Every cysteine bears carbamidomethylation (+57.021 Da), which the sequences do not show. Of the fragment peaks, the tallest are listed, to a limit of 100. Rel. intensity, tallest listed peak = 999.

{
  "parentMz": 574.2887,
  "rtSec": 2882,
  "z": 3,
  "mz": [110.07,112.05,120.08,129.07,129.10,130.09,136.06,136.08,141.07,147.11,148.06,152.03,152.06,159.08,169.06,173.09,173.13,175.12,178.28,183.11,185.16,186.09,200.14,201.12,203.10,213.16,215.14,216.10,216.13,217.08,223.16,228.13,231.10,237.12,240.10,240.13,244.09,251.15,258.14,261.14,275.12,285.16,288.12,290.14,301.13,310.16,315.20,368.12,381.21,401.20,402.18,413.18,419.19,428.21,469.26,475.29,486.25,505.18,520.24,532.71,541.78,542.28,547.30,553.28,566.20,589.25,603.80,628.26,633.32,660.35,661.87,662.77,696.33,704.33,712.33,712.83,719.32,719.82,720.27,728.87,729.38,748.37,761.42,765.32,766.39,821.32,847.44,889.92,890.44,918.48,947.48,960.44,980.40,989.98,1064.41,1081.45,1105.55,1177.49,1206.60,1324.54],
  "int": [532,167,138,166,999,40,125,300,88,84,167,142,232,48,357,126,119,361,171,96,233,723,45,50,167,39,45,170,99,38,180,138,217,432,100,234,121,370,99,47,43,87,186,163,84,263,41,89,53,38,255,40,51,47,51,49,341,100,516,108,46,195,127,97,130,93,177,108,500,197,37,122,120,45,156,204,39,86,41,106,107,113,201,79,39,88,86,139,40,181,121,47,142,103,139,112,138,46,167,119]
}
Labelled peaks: 110.07 imm H; 136.08 imm Y; 175.12 y1; 216.10 internal-SAG; 237.12 a2; 290.14 y2; 381.21 y6++; 402.18 b3; 419.19 y3; 486.25 y13+++; 520.24 y4; 553.28 y10++; 603.80 y11++; 633.32 y5; 660.35 y12++; 728.87 y13++; 729.38 y13++ M+1; 761.42 y6; 890.44 y7; 947.48 y8; 960.44 b9; 1105.55 y10; 1206.60 y11
Likeliest peptide: TYHLTSAGEKLTEDR (prob. 0.99)
Molecular formula: C73H117N21O27 | Matched intensity: 33% | Cleavages seen: 12 of 14 | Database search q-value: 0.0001 | Protein: U11/U12 small nuclear ribonucleoprotein 25 kDa protein (Snrnp25, Q8VIK1) | Observed mass: 1719.844 Da | Residues the ladder does not order: T1-Y2, S6-A7

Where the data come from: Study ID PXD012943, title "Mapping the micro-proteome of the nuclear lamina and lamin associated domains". Organism(s): Mus musculus. Digestion of the proteins employed trypsin. These are HCD spectra acquired on LTQ Orbitrap.